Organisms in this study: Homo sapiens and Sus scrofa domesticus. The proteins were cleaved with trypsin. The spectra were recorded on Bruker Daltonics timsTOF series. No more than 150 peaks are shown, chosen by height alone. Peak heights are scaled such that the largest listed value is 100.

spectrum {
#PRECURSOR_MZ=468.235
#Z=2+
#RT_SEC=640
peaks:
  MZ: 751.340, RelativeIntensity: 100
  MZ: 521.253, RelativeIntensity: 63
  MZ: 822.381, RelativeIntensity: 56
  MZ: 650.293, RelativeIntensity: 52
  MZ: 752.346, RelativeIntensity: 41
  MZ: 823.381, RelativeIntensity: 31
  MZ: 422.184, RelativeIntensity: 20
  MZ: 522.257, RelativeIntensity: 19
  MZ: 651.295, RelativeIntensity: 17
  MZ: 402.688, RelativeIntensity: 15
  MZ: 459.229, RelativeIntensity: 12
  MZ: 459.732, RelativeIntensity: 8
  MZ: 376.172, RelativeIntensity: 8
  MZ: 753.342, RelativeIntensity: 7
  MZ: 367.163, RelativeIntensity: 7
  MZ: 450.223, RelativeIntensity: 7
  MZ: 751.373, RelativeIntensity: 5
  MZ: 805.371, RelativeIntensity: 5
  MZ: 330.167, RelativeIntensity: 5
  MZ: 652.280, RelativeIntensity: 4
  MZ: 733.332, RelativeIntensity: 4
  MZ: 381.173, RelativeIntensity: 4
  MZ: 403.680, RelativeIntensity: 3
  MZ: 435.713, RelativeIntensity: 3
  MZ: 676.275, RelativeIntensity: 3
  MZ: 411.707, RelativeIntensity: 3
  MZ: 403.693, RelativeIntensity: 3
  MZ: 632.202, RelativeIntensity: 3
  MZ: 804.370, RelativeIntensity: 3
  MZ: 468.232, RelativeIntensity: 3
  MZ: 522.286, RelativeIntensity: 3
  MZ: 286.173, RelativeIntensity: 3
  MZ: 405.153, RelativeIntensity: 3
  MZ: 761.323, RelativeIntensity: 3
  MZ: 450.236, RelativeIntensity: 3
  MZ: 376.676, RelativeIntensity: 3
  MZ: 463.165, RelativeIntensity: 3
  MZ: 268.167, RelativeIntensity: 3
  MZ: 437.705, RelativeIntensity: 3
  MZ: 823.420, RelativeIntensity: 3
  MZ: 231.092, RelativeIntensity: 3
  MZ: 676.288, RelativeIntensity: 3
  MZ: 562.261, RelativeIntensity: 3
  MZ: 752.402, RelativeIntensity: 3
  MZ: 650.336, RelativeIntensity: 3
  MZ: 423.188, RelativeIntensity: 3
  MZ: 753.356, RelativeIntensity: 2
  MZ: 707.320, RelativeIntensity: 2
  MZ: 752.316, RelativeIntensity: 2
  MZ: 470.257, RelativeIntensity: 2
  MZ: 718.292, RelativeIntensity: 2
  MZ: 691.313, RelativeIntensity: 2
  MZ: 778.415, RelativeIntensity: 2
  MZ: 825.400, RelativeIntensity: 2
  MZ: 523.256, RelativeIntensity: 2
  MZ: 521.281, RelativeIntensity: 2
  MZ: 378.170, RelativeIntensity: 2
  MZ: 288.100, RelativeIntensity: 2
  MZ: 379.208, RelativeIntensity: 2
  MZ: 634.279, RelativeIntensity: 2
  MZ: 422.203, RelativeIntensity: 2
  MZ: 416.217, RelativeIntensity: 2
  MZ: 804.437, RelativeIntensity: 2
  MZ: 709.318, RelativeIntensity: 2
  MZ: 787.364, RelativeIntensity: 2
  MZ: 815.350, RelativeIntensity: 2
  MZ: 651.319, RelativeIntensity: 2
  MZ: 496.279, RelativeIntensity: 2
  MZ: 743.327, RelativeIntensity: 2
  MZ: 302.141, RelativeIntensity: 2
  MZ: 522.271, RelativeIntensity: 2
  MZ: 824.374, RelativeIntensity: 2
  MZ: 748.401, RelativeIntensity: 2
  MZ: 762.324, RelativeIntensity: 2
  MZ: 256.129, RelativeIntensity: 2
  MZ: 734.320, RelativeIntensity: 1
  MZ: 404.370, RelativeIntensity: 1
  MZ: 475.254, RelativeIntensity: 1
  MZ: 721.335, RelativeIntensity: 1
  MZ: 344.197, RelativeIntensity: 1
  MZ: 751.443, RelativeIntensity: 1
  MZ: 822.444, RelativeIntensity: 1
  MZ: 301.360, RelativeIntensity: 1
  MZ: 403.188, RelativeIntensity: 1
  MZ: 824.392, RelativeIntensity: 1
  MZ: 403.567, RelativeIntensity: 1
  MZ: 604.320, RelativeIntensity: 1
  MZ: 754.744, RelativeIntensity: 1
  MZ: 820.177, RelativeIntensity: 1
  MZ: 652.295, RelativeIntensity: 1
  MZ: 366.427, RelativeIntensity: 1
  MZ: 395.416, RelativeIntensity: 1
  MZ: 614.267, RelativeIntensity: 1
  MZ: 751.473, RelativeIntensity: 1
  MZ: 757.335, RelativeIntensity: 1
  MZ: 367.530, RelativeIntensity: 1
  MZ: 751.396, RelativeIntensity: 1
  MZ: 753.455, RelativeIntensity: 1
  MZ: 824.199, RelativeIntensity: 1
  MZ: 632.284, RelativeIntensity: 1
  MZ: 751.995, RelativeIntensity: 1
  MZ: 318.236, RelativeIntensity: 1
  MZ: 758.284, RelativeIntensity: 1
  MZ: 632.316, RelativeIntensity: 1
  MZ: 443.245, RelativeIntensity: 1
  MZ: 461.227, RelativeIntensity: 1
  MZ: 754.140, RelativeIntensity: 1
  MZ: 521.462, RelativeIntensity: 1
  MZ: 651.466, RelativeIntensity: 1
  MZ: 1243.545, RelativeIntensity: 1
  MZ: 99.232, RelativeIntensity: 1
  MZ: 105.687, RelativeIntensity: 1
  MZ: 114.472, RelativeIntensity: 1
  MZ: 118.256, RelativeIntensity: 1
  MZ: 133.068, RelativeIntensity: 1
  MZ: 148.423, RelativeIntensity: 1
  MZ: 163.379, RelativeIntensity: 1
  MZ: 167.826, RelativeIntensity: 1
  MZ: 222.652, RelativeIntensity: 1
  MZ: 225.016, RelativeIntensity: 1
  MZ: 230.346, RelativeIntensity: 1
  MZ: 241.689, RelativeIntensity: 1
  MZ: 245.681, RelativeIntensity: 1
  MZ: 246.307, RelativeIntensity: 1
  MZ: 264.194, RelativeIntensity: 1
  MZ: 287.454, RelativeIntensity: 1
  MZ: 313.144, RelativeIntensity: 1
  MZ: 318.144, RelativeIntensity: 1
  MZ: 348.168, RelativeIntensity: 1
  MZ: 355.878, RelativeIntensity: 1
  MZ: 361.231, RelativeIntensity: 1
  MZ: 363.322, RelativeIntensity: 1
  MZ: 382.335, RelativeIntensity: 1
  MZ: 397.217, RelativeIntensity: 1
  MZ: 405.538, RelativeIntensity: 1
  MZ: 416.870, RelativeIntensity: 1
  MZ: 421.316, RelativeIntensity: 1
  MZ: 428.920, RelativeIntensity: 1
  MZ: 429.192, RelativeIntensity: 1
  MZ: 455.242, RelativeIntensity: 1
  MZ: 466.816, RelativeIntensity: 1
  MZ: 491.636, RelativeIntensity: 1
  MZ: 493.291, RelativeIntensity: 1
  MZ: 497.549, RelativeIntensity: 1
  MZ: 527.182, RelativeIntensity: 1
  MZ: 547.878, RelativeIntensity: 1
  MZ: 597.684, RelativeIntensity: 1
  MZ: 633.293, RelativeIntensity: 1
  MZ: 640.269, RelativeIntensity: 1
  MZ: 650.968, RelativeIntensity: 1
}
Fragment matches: 268.167 is b(3)-H2O, 286.173 is b(3), 330.167 is int. TEV, 367.163 is y(6)-H2O²⁺, 376.172 is y(6)²⁺, 376.676 is y(6)²⁺+i, 402.688 is y(7)-H2O²⁺, 403.188 is y(7)-H2O²⁺+i, 405.153 is y(3)-NH3, 422.184 is y(3), 423.188 is y(3)+i, 459.229 is p-H2O²⁺, 459.732 is p-H2O²⁺+i, 468.232 is p²⁺, 496.279 is b(5)-H2O, 521.253 is y(4), 522.257 is y(4)+i, 523.256 is y(4)+2i, 632.284 is y(5)-H2O, 633.293 is y(5)-H2O+i, 650.293 is y(5), 651.295 is y(5)+i, 733.332 is y(6)-H2O, 734.320 is y(6)-NH3, 743.327 is b(7)-H2O, 751.340 is y(6), 804.370 is y(7)-H2O, 822.381 is y(7), 823.381 is y(7)+i
Proposed peptide: LATEVC(cam)SR, probability 99%
Chemical formula: C37H66N12O14S; Calculated mass: 934.4542 Da; Matched intensity: 67%; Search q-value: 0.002; Organism: Homo sapiens; Peptide ends: one end was not made by the enzyme